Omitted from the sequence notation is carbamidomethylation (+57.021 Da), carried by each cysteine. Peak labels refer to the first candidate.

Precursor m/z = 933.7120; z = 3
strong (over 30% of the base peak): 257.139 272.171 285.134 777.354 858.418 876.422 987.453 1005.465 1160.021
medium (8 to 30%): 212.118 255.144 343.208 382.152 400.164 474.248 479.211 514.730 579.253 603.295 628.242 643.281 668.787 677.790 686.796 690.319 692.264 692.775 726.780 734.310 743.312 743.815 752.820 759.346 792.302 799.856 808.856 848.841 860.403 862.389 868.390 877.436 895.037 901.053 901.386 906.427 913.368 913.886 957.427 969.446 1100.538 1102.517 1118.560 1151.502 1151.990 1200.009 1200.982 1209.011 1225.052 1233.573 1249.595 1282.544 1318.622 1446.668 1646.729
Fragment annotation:
- 255.144: y2-NH3
- 257.139: a2
- 272.171: y2
- 285.134: b2
- 343.208: y3
- 382.152: b3-H2O
- 400.164: b3
- 474.248: y4
- 479.211: b9-H3PO4^2+
- 514.730: b10-H3PO4^2+
- 579.253: b11-H3PO4^2+
- 603.295: y5
- 628.242: b11^2+
- 643.281: b13-H3PO4^2+
- 690.319: y6
- 692.264: b13^2+
- 692.775: b13^2+ 13C
- 726.780: b14-H3PO4^2+
- 759.346: y7-H2O
- 777.354: y7
- 792.302: b15-H3PO4^2+
- 848.841: b16-H3PO4^2+
- 858.418: y8-H2O
- 876.422: y8
- 877.436: y8 13C
- 901.053: p-H3PO4^3+
- 901.386: p-H3PO4^3+ 13C
- 913.368: b17-H3PO4^2+
- 957.427: b9-H3PO4
- 987.453: y9-H2O
- 1005.465: y9
- 1100.538: y10-H2O
- 1118.560: y10
- 1151.502: y22-H3PO4^2+
- 1151.990: y22-H3PO4^2+ 13C
- 1209.011: y23-H3PO4^2+
- 1249.595: y11
- 1282.544: y24-H3PO4^2+
- 1318.622: y12-H3PO4
- 1446.668: y14-H3PO4
- 1646.729: y16-H3PO4
Ranking:
* HFDSTGRSS(ph)AEGAS(ph)MIEVSSEMAPR [uncertain, 40%]
* HFDS(ph)TGRSSAEGAS(ph)MIEVSSEMAPR [outside chance, 25%]
* HFDSTGRS(ph)SAEGAS(ph)MIEVSSEMAPR [outside chance, 20%]
* HFDST(ph)GRSSAEGAS(ph)MIEVSSEMAPR [outside chance, 10%]
Precursor neutral mass: 2798.114 Da

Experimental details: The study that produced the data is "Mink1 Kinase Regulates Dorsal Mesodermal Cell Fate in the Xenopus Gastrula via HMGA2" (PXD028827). Sample source (organism): Xenopus tropicalis. Instrument = LTQ Orbitrap Elite.